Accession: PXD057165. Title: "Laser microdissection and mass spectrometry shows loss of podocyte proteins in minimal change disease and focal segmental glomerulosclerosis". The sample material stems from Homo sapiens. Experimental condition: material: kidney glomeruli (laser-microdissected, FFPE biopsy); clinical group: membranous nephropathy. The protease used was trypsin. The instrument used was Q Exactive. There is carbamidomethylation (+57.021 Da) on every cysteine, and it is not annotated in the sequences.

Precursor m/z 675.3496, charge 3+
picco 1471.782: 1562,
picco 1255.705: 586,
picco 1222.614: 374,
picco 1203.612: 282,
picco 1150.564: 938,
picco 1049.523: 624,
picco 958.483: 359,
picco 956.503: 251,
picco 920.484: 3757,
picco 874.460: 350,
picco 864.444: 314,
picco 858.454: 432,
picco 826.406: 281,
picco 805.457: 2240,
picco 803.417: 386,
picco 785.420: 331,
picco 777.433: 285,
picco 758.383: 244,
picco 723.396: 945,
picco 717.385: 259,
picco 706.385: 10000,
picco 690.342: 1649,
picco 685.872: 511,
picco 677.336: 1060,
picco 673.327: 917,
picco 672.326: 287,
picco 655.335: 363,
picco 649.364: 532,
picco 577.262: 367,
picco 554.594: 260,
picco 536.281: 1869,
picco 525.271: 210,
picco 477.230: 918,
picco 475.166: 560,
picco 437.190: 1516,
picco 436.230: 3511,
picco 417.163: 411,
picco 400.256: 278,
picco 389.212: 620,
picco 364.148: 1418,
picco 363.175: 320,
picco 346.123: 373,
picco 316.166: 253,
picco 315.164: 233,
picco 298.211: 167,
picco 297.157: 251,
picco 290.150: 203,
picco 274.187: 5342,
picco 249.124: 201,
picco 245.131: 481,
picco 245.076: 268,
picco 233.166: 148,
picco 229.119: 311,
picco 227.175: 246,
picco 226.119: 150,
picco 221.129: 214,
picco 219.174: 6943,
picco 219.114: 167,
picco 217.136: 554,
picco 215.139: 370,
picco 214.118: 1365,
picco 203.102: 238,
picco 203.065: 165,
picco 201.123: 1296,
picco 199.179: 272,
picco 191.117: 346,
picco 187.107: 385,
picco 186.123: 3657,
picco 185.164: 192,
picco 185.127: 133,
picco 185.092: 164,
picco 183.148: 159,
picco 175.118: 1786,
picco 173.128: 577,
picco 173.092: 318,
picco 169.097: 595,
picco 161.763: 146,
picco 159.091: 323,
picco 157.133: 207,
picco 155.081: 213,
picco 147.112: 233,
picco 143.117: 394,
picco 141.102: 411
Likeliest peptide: NVTFDIIATEDVGIFDVR
Estimated confidence: very high, 99%
Mods: none | Elemental formula: C91H142N22O30 | Theoretical neutral mass: 2023.0262 Da | Precursor mass error: +0.4 ppm | Explained intensity: 63% | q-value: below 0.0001 | From protein: Ras GTPase-activating-like protein IQGAP2 (IQGAP2, Q13576) | Residues: 1505-1522 | Species: Homo sapiens | Order taken from the database: N1-V2, F4-D5
Explained peaks: {"155.081": "int(AT-H2O)", "157.133": "int(IA-CO)", "173.092": "int(AT)", "173.128": "int(VT-CO)", "175.118": "y1", "185.127": "int(IA)", "186.123": "a2", "199.179": "int(II-CO)", "201.123": "int(VT)", "214.118": "b2", "221.129": "int(TF-CO)", "227.175": "int(II)", "229.119": "int(DI)", "245.076": "int(ED)", "249.124": "int(TF)", "274.187": "y2", "297.157": "b3-H2O", "298.211": "int(IIA)", "315.164": "b3", "346.123": "int(TED)", "364.148": "int(TFD)", "389.212": "y3", "417.163": "int(ATED)", "477.230": "int(TFDI)", "525.271": "y9++", "536.281": "y4", "577.262": "b5", "649.364": "y5", "672.326": "b6-H2O", "673.327": "b6-NH3", "690.342": "b6", "706.385": "y6", "785.420": "b7-H2O", "803.417": "b7", "805.457": "y7", "874.460": "b8", "920.484": "y8", "958.483": "b9-NH3", "1049.523": "y9", "1150.564": "y10", "1203.612": "y11-H2O"}